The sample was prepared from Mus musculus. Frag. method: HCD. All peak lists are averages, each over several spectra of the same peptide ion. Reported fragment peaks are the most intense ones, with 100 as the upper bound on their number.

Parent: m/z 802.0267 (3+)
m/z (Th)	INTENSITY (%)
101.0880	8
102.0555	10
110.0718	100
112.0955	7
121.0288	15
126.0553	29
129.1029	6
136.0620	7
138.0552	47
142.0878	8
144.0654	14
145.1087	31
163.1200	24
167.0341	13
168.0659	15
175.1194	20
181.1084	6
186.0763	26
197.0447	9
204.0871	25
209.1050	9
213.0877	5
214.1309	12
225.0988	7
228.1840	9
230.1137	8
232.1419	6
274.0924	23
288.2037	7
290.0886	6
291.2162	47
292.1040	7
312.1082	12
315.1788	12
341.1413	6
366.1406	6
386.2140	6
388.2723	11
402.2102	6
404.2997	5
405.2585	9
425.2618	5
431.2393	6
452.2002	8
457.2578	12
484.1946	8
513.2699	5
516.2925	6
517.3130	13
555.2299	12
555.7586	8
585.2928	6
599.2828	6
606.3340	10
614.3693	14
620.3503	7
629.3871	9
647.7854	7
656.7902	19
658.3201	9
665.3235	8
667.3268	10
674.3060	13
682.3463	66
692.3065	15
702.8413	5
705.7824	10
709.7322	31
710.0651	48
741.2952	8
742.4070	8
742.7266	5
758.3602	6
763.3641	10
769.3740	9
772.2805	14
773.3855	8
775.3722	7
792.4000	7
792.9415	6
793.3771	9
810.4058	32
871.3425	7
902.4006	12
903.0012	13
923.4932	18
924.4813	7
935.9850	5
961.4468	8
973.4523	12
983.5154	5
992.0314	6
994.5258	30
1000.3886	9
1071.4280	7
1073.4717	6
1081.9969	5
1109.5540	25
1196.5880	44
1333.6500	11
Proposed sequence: [+144.1021]-S[+79.9663]TAAC[+57.0215]GVEAHSDAIQPC[+57.0215]HIR
Confidence: leaning, 80%
Other candidates: [+144.1021]-ST[+79.9663]AAC[+57.0215]GVEAHSDAIQPC[+57.0215]HIR (doubtful, 20%)
Annotation for the leading candidate: {"102.0555": "immonium E", "110.0718": "immonium H", "145.1087": "intact tag", "175.1194": "y1", "181.1084": "int AH-CO", "209.1050": "int AH", "225.0988": "int HS", "288.2037": "y2", "312.1082": "b1", "315.1788": "b2-H3PO4", "386.2140": "b3-H3PO4", "425.2618": "y3", "457.2578": "b4-H3PO4", "484.1946": "b3", "555.2299": "b4", "555.7586": "b10-H3PO4++", "585.2928": "y4", "599.2828": "b11-H3PO4++", "656.7902": "b12-H3PO4++", "658.3201": "y11-H2O++", "665.3235": "y5-NH3", "667.3268": "y11++", "674.3060": "b6-H3PO4", "682.3463": "y5", "692.3065": "b13-H3PO4++", "702.8413": "y12++", "705.7824": "b12++", "741.2952": "b13++", "758.3602": "y13-H2O++", "769.3740": "precursor-H3PO4+++", "772.2805": "b6", "793.3771": "y6-NH3", "810.4058": "y6", "871.3425": "b7", "923.4932": "y7", "924.4813": "y7 isotope", "973.4523": "b9-H3PO4", "994.5258": "y8", "1000.3886": "b8", "1071.4280": "b9", "1109.5540": "y9", "1196.5880": "y10", "1333.6500": "y11"}